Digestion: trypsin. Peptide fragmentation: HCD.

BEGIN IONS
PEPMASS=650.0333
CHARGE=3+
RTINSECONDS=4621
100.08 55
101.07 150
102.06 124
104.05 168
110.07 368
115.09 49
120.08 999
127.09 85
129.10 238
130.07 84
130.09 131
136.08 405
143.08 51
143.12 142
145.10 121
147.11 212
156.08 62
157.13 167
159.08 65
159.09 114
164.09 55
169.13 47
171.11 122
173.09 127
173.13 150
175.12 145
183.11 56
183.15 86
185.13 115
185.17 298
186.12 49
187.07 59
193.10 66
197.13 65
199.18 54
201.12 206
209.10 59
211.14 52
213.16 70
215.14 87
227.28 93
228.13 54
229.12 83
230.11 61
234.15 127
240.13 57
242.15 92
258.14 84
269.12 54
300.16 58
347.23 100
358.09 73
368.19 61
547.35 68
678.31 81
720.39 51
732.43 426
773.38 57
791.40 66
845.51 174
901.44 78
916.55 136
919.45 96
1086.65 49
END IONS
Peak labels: y1 = 147.11, y2 = 234.15, y3 = 347.23, y5 = 547.35, y7 = 732.43, y8 = 845.51, y9 = 916.55, y11 = 1086.65, b2 = 173.09, b7 = 678.31, b8 = 791.40, b10 = 919.45, y1-H2O = 129.10, y1-NH3 = 130.09, y4-NH3++ = 215.14, b8-H2O = 773.38, b10-H2O = 901.44, a2 = 145.10, internal LAG = 242.15, immonium Q = 101.07, immonium F = 120.08
Best candidate: ATFDTAALAGLALGQTVLSK, probability 0.99
Explained intensity: 45%; Backbone bonds with an ion: 12 of 19; Measured neutral mass: 1947.078 Da; Cleavage: one end was not made by the enzyme